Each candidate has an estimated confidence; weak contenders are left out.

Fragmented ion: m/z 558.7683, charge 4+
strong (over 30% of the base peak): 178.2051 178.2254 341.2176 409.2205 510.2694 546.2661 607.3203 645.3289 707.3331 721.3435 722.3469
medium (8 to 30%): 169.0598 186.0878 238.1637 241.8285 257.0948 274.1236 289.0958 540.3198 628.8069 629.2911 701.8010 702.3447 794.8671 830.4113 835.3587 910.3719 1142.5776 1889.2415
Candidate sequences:
  LC(cam)QK(gg)FGQYNKEDPTSFR (confidence 0.99)
Elemental formula: C97H146N28O31S | Monoisotopic mass: 2231.0430 Da | Precursor error: +0.5 ppm | Bond coverage: 8 of 16 | Protein match: Protein transport protein Sec23B (SEC23B, Q15437) | Species: Homo sapiens | Precursor neutral mass: 2231.044 Da
Identified fragments: [(274.1236, "b2"), (409.2205, "y3"), (510.2694, "y4"), (607.3203, "y5"), (628.8069, "y10^2+"), (721.3435, "y12^2+"), (722.3469, "y6"), (794.8671, "y13^2+"), (830.4113, "b6-H2O")]

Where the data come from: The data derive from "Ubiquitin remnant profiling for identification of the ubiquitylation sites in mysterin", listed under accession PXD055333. The sample originates from Homo sapiens. Digestion of the proteins employed trypsin. The instrument in this experiment was Orbitrap Fusion Lumos; ions were fragmented by HCD.